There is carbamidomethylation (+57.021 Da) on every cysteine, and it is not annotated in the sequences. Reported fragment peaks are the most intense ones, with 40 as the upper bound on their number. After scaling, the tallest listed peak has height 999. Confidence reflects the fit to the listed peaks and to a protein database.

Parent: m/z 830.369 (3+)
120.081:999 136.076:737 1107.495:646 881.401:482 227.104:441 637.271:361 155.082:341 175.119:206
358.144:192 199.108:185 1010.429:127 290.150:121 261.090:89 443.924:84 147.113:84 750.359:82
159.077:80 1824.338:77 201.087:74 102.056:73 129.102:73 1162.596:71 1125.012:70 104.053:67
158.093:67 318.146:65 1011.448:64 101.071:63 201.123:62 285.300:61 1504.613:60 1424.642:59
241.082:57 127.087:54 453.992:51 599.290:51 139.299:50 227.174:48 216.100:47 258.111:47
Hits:
1. SAEEMEQLFPGYPEMLSNTCR: 0.90
Formula: C105H161N27O37S3
Theoretical neutral mass: 2488.0709 Da
Intensity explained: 85%
Neutral mass: 2488.085 Da
Order not shown by the fragments: S1-A2, E3-F9, P10-Y12, S17-C20
Marked peaks:
120.081:999 [immonium F] 136.076:737 [immonium Y] 1107.495:646 [y9] 881.401:482 [y7] 227.104:441 [int PE] 637.271:361 [y5] 155.082:341 [int PG] 175.119:206 [y1]
358.144:192 [int PEM] 199.108:185 [int PE-CO] 1010.429:127 [y8] 290.150:121 [?] 261.090:89 [int EM] 443.924:84 [?] 147.113:84 [?] 750.359:82 [y6]
159.077:80 [b2] 1824.338:77 [?] 201.087:74 [int AE] 102.056:73 [immonium E] 129.102:73 [?] 1162.596:71 [?] 1125.012:70 [?] 104.053:67 [immonium M]
158.093:67 [y1-NH3] 318.146:65 [int PGY] 1011.448:64 [?] 101.071:63 [immonium Q] 201.123:62 [int LS] 285.300:61 [?] 1504.613:60 [?] 1424.642:59 [y12]
241.082:57 [?] 127.087:54 [int PG-CO] 453.992:51 [?] 599.290:51 [?] 139.299:50 [?] 227.174:48 [?] 216.100:47 [int NT] 258.111:47 [int EQ]

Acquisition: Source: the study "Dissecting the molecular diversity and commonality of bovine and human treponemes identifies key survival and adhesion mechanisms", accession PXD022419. The sample: material: cell pellet. Protein digestion was performed with trypsin. The instrument in this experiment was Q Exactive.